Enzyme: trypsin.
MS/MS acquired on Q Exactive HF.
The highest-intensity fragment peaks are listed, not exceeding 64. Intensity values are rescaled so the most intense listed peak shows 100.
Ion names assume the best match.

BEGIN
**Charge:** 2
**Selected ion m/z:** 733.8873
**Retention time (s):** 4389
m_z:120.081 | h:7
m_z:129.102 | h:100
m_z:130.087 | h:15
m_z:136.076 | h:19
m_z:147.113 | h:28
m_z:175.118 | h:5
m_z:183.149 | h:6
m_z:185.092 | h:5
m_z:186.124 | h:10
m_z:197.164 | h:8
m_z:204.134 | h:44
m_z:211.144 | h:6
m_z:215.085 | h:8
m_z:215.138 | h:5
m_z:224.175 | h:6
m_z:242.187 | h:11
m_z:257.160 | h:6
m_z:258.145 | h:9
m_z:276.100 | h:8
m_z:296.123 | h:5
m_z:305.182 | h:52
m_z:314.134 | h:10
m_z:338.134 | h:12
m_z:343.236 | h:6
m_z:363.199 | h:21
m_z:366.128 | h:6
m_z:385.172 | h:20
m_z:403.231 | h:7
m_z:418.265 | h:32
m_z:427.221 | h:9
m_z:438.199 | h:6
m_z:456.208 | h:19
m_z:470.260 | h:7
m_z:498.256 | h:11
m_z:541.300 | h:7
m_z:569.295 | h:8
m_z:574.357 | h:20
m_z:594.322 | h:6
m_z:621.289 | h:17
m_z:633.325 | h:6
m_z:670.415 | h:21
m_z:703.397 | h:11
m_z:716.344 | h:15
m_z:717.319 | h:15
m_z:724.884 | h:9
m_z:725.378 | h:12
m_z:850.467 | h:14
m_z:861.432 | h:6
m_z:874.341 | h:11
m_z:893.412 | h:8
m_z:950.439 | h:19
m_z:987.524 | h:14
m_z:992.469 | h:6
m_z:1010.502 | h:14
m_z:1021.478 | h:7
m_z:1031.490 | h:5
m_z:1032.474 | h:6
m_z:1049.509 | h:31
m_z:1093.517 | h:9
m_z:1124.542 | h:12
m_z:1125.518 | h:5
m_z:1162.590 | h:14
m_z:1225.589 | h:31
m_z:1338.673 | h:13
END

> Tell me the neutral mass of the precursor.
Take the m/z, subtract 1.00728, multiply what remains by 2, and you get 1465.760 Da.

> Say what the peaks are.
y1 +K = 147.113 | y2 +G = 204.134 | y3 +T = 305.182 | y4 +L = 418.265 | y6 +GV = 574.357 | y7 +E = 703.397 | y8 +F = 850.467 | y9 +C[Carbamidomethyl] = 1010.502 | y10 +N = 1124.542 | y11 +T = 1225.589 | y12 +L = 1338.673 | b2 +KL = 242.187 | b3 +T = 343.236 | b7 = 893.412 | b8 +G = 950.439 | b9 +V = 1049.509 | b10 +L = 1162.590 | y1-H2O = 129.102 | y1-NH3 = 130.087 | y2-H2O = 186.124 | b2-H2O = 224.175 | b9-H2O = 1031.490 | b9-NH3 = 1032.474 | precursor-H2O(2+) = 724.884 | precursor-NH3(2+) = 725.378 | int(LT) = 215.138 | immonium F = 120.081

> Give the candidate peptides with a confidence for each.
KLTNC[Carbamidomethyl]FEGVLTGK (very strong)

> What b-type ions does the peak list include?
b2, b3, b7, b8, b9 and b10.

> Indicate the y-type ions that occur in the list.
y1, y2, y3, y4, y6, y7, y8, y9, y10, y11 and y12.

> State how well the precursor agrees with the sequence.
The calculated m/z equals 733.8872; accordingly, the error equals +0.1 ppm.